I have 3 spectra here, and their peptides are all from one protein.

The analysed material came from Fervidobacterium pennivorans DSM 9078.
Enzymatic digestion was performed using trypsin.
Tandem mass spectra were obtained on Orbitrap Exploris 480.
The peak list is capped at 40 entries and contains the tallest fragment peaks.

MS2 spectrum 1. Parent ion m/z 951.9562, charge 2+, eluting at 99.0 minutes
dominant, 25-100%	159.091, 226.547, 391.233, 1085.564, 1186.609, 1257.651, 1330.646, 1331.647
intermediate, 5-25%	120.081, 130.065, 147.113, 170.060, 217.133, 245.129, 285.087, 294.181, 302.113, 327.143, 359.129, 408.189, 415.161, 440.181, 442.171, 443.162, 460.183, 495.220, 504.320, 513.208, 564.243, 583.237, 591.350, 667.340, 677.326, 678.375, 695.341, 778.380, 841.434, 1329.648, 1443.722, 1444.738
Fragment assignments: 147.113 (y1), 294.181 (y2), 391.233 (y3), 504.320 (y4), 591.350 (y5), 678.375 (y6), 841.434 (y7), 1085.564 (y9), 1186.609 (y10), 1257.651 (y11), 1443.722 (y12), 302.113 (b2), 359.129 (b3), 460.183 (b4), 442.171 (b4-H2O), 217.133 (internal PF-CO), 245.129 (internal PF), 408.189 (internal PFY), 495.220 (internal PFYS), 695.341 (internal PFYSSL), 120.081 (imm(F)), 159.091 (imm(W))
Candidate: WDGTWATPFYSSLPFK
Assignment confidence: 99%
Alternative assignments: none in contention

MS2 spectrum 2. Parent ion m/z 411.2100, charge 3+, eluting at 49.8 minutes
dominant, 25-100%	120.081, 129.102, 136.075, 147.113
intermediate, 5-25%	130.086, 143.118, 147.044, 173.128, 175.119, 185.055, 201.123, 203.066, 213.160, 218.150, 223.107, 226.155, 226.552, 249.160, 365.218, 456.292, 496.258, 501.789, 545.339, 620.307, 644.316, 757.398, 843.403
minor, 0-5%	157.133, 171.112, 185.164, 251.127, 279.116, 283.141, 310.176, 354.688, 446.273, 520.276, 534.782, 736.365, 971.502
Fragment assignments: 147.113 (y1), 218.150 (y2), 365.218 (y3), 496.258 (y4), 843.403 (y7), 971.502 (y8), 534.782 (y9^2+), 736.365 (b6), 129.102 (y1-H2O), 130.086 (y1-NH3), 201.123 (y2-NH3), 226.155 (internal PK), 279.116 (internal FM), 120.081 (imm(F)), 136.075 (imm(Y))
Candidate: YPKEAFMFAK
Assignment confidence: 99%
Alternative assignments: none in contention

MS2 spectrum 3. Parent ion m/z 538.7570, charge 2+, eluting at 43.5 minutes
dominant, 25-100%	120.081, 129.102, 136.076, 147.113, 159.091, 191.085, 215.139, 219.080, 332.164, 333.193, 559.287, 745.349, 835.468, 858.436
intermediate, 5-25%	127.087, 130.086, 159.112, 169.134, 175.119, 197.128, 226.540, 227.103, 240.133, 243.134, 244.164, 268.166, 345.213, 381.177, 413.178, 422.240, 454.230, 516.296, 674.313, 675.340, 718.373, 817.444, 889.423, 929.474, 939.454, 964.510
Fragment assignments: 147.113 (y1), 333.193 (y2), 559.287 (y4), 674.313 (y5), 745.349 (y6), 858.436 (y7), 929.474 (y8), 219.080 (b2), 332.164 (b3), 129.102 (y1-H2O), 130.086 (y1-NH3), 268.166 (b3-CH4SO), 454.230 (b5-CH4SO), 191.085 (a2), 227.103 (internal PE), 159.091 (imm(W))
Candidate: M(ox)ALADPEWK
Assignment confidence: 99%
Alternative assignments: none in contention

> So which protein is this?
Carbohydrate ABC transporter substrate-binding protein, CUT1 family (Ferpe_0815, H9UBN8).

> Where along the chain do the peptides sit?
MALADPEWK (97-105), WDGTWATPFYSSLPFK (255-270), YPKEAFMFAK (296-305).

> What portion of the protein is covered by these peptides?
35 of 434 residues covered (8%).